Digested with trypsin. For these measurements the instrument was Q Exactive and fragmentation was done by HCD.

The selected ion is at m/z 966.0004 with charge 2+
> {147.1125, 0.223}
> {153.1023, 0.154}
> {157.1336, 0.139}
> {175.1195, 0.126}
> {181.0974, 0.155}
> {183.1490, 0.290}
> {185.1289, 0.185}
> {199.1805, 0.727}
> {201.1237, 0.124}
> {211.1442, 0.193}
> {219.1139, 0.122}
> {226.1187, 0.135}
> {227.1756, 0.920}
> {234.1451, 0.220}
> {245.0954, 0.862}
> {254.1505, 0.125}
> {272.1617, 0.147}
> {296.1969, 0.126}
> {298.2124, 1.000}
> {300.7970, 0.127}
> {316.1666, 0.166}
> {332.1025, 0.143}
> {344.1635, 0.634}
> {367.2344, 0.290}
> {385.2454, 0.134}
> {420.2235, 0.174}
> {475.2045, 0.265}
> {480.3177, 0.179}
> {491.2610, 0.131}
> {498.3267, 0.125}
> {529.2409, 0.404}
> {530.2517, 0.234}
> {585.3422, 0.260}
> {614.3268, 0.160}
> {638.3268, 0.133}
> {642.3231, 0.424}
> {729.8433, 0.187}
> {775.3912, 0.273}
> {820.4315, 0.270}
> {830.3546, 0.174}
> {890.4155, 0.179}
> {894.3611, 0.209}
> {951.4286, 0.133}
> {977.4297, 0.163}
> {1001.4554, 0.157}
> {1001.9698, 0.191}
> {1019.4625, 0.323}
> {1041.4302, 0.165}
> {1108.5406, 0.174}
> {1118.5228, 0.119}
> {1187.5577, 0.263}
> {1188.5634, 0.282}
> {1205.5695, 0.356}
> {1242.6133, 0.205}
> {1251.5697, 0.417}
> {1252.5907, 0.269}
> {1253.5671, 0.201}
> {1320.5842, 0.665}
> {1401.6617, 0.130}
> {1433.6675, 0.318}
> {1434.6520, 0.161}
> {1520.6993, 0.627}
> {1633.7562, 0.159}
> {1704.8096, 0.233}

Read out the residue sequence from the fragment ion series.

Precursor at m/z 966.0004 and 2+, hence neutral mass 1929.986 Da.

Reading the y ions from the C-terminus, with water plus a proton (19.018) as the start:
y1 147.1125: +128.0947 = K
y2 234.1451: +87.0326 = S
y3 420.2235: +186.0784 = W
y4 491.2610: +71.0375 = A
y5 638.3268: +147.0658 = F
y6 775.3912: +137.0644 = H
y7 890.4155: +115.0243 = D
y8 1019.4625: +129.0470 = E
y9 1118.5228: +99.0603 = V
y10 1205.5695: +87.0467 = S
y11 1320.5842: +115.0147 = D
y12 1433.6675: +113.0833 = L/I
y13 1520.6993: +87.0318 = S
y15 1704.8096: +184.1103 = perhaps A + L/I (order unknown)
Step from the final y ion to the whole peptide (MH+): 226.18 = perhaps L/I + L/I

The b series is read from the N-terminus and starts from a proton (1.007):
b2 227.1756: +226.1683 = perhaps L/I + L/I
b3 298.2124: +71.0368 = A
b5 498.3267: +200.1143 = perhaps L/I + S, or T + V (order unknown)

From b 298.2124, y 1520.6993 and the neutral mass: 113.09 = L/I

Reading, N- to C-terminus: <gap 226.1683>ALSLDSVEDHFAWSK (unresolved stretches are given as masses). L stands for leucine or isoleucine, which have the same mass.

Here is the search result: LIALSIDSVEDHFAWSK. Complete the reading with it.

- LI: calculated 226.168, observed 226.1683
Its calculated mass is 1929.984 Da, and the precursor gives 1929.986.

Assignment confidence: 99%
Annotated peaks: b3 298.2124, b2 227.1756, a2 199.1805, y11 1320.5842, y13 1520.6993, y10 1205.5695, y8 1019.4625, y12 1433.6675, y10-18 isotope 1188.5634, y6 775.3912, y10-18 1187.5577, y15 1704.8096, y1 147.1125, y2 234.1451, IA internal 185.1289, b5-18 480.3177, y7 890.4155, y3 420.2235, y8-18 1001.4554, ALS internal 272.1617, IA-28 internal 157.1336, IALS internal 385.2454, y5 638.3268, y4 491.2610, b5 498.3267, ALS-18 internal 254.1505, LS internal 201.1237, FA internal 219.1139, y9 1118.5228